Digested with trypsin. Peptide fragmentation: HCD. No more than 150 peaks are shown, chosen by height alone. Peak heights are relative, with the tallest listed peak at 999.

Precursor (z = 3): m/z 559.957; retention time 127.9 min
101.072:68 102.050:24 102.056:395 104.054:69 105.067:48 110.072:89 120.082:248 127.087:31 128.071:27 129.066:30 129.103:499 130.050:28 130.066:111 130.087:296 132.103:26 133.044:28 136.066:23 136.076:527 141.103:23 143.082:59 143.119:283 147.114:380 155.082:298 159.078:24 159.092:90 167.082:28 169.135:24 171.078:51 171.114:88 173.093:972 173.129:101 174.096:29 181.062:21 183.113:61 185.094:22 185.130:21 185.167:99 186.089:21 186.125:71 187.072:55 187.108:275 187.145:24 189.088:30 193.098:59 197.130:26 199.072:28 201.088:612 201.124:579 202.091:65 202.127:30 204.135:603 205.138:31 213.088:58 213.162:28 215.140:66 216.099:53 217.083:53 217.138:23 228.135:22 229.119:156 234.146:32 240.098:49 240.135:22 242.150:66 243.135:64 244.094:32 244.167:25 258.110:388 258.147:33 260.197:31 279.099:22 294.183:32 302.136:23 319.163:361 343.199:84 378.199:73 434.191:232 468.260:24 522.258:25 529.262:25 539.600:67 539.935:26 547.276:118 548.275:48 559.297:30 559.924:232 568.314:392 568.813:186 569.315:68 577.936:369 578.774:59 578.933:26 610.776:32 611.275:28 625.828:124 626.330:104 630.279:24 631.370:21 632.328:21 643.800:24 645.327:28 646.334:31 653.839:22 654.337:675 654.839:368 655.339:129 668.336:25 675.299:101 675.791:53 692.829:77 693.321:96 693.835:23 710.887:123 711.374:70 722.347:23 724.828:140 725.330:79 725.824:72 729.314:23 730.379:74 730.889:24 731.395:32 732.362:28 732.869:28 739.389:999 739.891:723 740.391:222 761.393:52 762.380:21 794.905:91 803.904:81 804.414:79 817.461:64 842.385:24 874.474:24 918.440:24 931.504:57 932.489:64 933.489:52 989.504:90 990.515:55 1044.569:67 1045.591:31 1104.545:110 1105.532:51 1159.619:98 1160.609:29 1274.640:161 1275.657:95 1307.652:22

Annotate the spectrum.
147.114 -> y1 +K, 204.135 -> y2 +G, 319.163 -> y3 +D, 434.191 -> y4 +N(deam), 547.276 -> y5 +I, 568.314 -> y10 2+, 625.828 -> y11 2+ +D, 654.337 -> y12 2+ +G, 710.887 -> y13 2+ +L, 739.389 -> y14 2+ +G, 803.904 -> y15 2+ +E, 201.088 -> b2 +AE, 258.110 -> b3 +G, 129.103 -> y1-H2O, 130.087 -> y1-NH3, 186.125 -> y2-H2O, 187.108 -> y2-NH3, 302.136 -> y3-NH3, 529.262 -> y5-H2O, 645.327 -> y12-H2O 2+, 730.379 -> y14-H2O 2+, 794.905 -> y15-H2O 2+, 240.098 -> b3-H2O, 173.093 -> a2, 143.119 -> internal GL-CO, 159.078 -> internal EG-CO, 171.114 -> internal GL, 185.167 -> internal LV-CO, 187.072 -> internal EG, 201.124 -> internal IN(deam)-CO, 213.162 -> internal LV, 228.135 -> internal GLG, 229.119 -> internal IN(deam), 102.056 -> E immonium, 136.076 -> Y immonium, 174.096 -> a2 isotope, 202.091 -> b2 isotope, 202.127 -> internal IN(deam)-CO isotope, 205.138 -> y2 isotope, 548.275 -> y5 isotope, 568.813 -> y10 2+ isotope, 569.315 -> y10 2+ 2nd isotope, 626.330 -> y11 2+ isotope, 654.839 -> y12 2+ isotope, 655.339 -> y12 2+ 2nd isotope, 739.891 -> y14 2+ isotope, 740.391 -> y14 2+ 2nd isotope

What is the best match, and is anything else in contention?
AEGLGDGYRLVIN(deam)DGK
Probability correct: 99%
Also possible: n/a

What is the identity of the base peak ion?
m/z 739.389 is due to y14 2+, that is, the last 14 residues (GLGDGYRLVINDGK), charge 2+.

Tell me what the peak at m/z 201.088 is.
Peak at m/z 201.088, assigned b2: the first 2 residues (AE), charge 1+.